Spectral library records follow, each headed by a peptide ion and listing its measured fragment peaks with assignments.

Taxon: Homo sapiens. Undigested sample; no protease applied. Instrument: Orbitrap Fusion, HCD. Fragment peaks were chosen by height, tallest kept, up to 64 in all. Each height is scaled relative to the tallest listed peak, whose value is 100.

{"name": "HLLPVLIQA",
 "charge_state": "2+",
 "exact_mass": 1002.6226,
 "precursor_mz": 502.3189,
 "data": {"84.044": [8, "Imm-Q-NH3"], "84.081": 10, "86.096": [100, "Imm-L/I"], "87.055": 7, "101.071": [8, "Imm-Q"], "104.053": 5, "110.071": [7, "Imm-H"], "118.086": 8, "120.081": 6, "129.102": 9, "132.102": 7, "150.058": 14, "157.133": 4, "159.092": 7, "169.134": 3, "173.128": 59, "185.165": 10, "197.128": 4, "200.103": [16, "y2-H2O"], "201.087": [13, "y2-NH3"], "201.123": 28, "213.160": 5, "215.103": 3, "218.114": [16, "y2"], "223.155": [5, "a2"], "232.129": 4, "235.075": 4, "242.150": 6, "245.186": 7, "249.127": 4, "251.150": [15, "b2"], "272.160": 5, "300.156": 3, "310.213": [4, "int LPV"], "346.224": [16, "b3-H2O"], "354.214": 6, "358.197": 5, "364.234": [14, "b3"], "371.240": 14, "387.187": 4, "393.766": [19, "b7^2"], "437.223": 5, "460.182": 4, "517.299": 3, "560.356": [17, "b5"], "612.408": 4, "615.364": 9, "616.367": 16, "632.318": 4, "647.308": 4, "672.335": 3, "673.439": [41, "b6"], "730.391": 6, "731.394": 18, "753.486": [5, "y7"], "754.489": 13, "760.354": 13, "786.523": [25, "b7"], "790.372": 5, "801.428": 11, "802.430": 46, "853.557": 10, "873.434": 4, "886.440": 4}}
Match confidence: high, 99%

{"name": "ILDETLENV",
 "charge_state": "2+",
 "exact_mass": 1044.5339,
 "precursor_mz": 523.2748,
 "data": {"84.044": [17, "Imm-E-H2O"], "84.081": 5, "86.096": [100, "Imm-L/I"], "87.055": [17, "Imm-N"], "102.055": [21, "Imm-E"], "118.086": [36, "y1"], "120.081": 6, "129.102": 7, "152.071": 9, "169.097": 5, "173.092": 7, "186.124": 6, "187.144": [10, "int TL-CO"], "197.129": [5, "int TL-H2O"], "198.076": 14, "199.181": [31, "a2"], "213.087": 7, "215.103": [19, "y2-NH3"], "215.139": [12, "int TL"], "217.082": [5, "int DE-CO"], "226.082": [7, "int EN-H2O"], "227.176": [21, "b2"], "229.118": [9, "int LD"], "232.129": [44, "y2"], "243.134": [7, "int LE"], "244.093": [6, "int EN"], "245.077": [18, "int DE"], "280.130": 18, "310.104": 4, "326.171": [6, "int ETL-H2O"], "328.114": [24, "int DET-H2O"], "342.203": [12, "b3"], "343.162": [5, "y3-H2O"], "344.145": [5, "y3-NH3"], "344.182": [5, "int ETL"], "346.125": [17, "int DET"], "358.161": [9, "int LDE"], "361.172": [13, "y3"], "407.714": 7, "441.199": 23, "459.209": [14, "int LDET"], "464.735": 6, "465.231": 6, "471.245": [11, "b4"], "474.256": [6, "y4"], "500.766": 5, "514.270": [8, "precursor-H2O^2"], "514.764": [16, "precursor-NH3^2"], "544.298": [5, "a5"], "554.283": [19, "b5-H2O"], "572.293": [23, "b5"], "575.304": [4, "y5"], "588.252": 7, "667.367": [13, "b6-H2O"], "685.377": [24, "b6"], "701.335": 9, "714.414": 8, "796.409": [8, "b7-H2O"], "814.419": [28, "b7"], "819.373": [8, "y7"], "910.451": [4, "b8-H2O"], "911.438": [9, "b8-NH3"], "928.462": [24, "b8"], "929.450": 37}}
Match confidence: high, 99%

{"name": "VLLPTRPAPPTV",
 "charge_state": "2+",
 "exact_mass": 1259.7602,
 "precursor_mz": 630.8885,
 "data": {"102.055": 2, "103.947": 2, "110.071": 4, "120.081": 3, "129.102": 9, "136.076": 6, "169.097": [3, "int PA"], "171.113": [2, "int PT-CO"], "173.128": 3, "173.485": 7, "185.165": [29, "a2"], "187.108": 7, "199.108": [3, "int PT"], "199.181": 4, "213.160": [41, "b2"], "281.222": 3, "310.679": 2, "316.187": [4, "y3"], "326.244": [14, "b3"], "338.183": 2, "355.210": [4, "int PTR"], "395.229": [2, "y4-H2O"], "413.240": [24, "y4"], "459.264": [5, "y9-H2O^2"], "466.271": [2, "y5-H2O"], "468.269": [13, "y9^2"], "495.304": 3, "498.750": 5, "523.299": [7, "int PTRPA"], "524.811": [16, "y10^2"], "572.349": [3, "b11^2"], "581.330": [3, "y6"], "597.901": 2, "598.237": 2, "601.701": 2, "614.285": 3, "617.714": 2, "620.352": [2, "int PTRPAP"], "621.882": [9, "precursor-H2O^2"], "636.383": 6, "639.440": 2, "647.815": 3, "650.197": 3, "652.446": [2, "a6"], "658.622": 2, "663.927": 2, "669.302": 3, "671.097": 3, "674.127": 3, "675.821": 2, "680.446": [5, "b6"], "686.834": 3, "687.715": 2, "719.674": 3, "720.019": 3, "733.925": 3, "818.453": 3, "820.542": [6, "a8"], "836.464": 2, "838.477": [2, "y8"], "848.536": [16, "b8"], "917.519": [4, "y9-H2O"], "935.531": [100, "y9"], "1048.613": [19, "y10"]}}
Match confidence: high, 99%

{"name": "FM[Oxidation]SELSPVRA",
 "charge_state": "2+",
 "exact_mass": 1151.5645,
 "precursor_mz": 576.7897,
 "data": {"84.080": 8, "86.096": [14, "Imm-L/I"], "110.071": 12, "120.080": [38, "Imm-F"], "129.102": 14, "136.075": 4, "140.118": 6, "169.133": [5, "int PV-CO"], "171.076": 3, "173.128": [3, "int LS-CO"], "173.479": 4, "185.092": [2, "int SP"], "187.107": 5, "197.128": [6, "int PV"], "201.123": [4, "int LS"], "203.118": 11, "211.143": 3, "214.086": 59, "217.081": [4, "int SE"], "229.129": [4, "y2-NH3"], "231.113": [10, "b2-CH4SO"], "246.156": [4, "y2"], "251.150": 3, "278.084": 3, "285.009": 3, "294.156": 3, "295.111": [21, "b2"], "312.155": [3, "int SEL-H2O"], "318.145": [3, "b3-CH4SO"], "326.208": 2, "330.165": [2, "int SEL"], "336.202": 3, "355.070": 16, "382.143": [3, "b3"], "391.515": 3, "425.250": [8, "y4-NH3"], "442.277": [20, "y4"], "458.271": 4, "487.752": 2, "493.175": [2, "b4-H2O"], "511.185": [5, "b4"], "512.283": [2, "y5-NH3"], "527.330": 3, "529.309": [31, "y5"], "532.264": [4, "b9^2"], "544.790": [10, "precursor-CH4SO^2"], "567.785": [13, "precursor-H2O^2"], "571.357": 3, "573.814": 6, "573.974": 5, "574.147": 6, "586.767": 4, "624.269": [4, "b5"], "642.393": [28, "y6"], "664.555": 2, "711.300": [4, "b6"], "753.424": [3, "y7-H2O"], "769.420": 3, "771.435": [15, "y7"], "787.431": 8, "840.456": [7, "y8-H2O"], "858.467": [100, "y8"], "941.503": [4, "y9-CH4SO"], "1005.500": [4, "y9"]}}
Match confidence: high, 99%

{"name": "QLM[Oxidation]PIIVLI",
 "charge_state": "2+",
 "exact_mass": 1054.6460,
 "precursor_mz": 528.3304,
 "data": {"86.096": [100, "Imm-L/I"], "89.060": 3, "90.163": 2, "120.081": 2, "132.102": [20, "y1"], "133.086": 2, "173.480": 2, "183.149": [9, "int PI-CO"], "185.165": [5, "int IV-CO"], "187.144": 2, "199.181": 3, "211.144": [6, "int PI"], "213.160": [7, "int IV"], "214.155": [2, "a2"], "224.139": [3, "b2-H2O"], "242.150": [6, "b2"], "245.096": [3, "int M[Oxidation]P"], "245.186": [31, "y2"], "261.127": [2, "int LM[Oxidation]"], "277.162": 3, "286.167": 4, "300.165": 2, "308.161": 2, "324.228": [6, "int PII"], "325.187": [3, "b3-CH4SO"], "341.219": 2, "344.254": [5, "y3"], "356.707": 3, "358.179": [4, "int LM[Oxidation]P"], "371.175": [6, "b3-H2O"], "372.159": [10, "b3-NH3"], "387.238": 4, "389.185": [10, "b3"], "406.241": 23, "406.272": 2, "423.297": [3, "int PIIV"], "462.783": 22, "462.815": 3, "471.263": [4, "int LM[Oxidation]PI"], "488.254": 2, "519.324": [2, "precursor-H2O^2"], "554.302": 4, "581.311": [4, "b5-H2O"], "582.296": [5, "b5-NH3"], "599.322": [8, "b5"], "601.339": 2, "648.407": [3, "b6-CH4SO"], "664.439": 3, "680.444": 3, "684.411": [2, "a6"], "694.395": [5, "b6-H2O"], "695.382": [4, "b6-NH3"], "698.389": 2, "698.455": 3, "711.459": 2, "712.405": [27, "b6"], "747.475": [4, "b7-CH4SO"], "783.545": 2, "793.462": [4, "b7-H2O"], "794.454": [4, "b7-NH3"], "811.473": [59, "b7"], "811.533": 4, "824.542": 3, "924.556": [16, "b8"]}}
Match confidence: high, 99%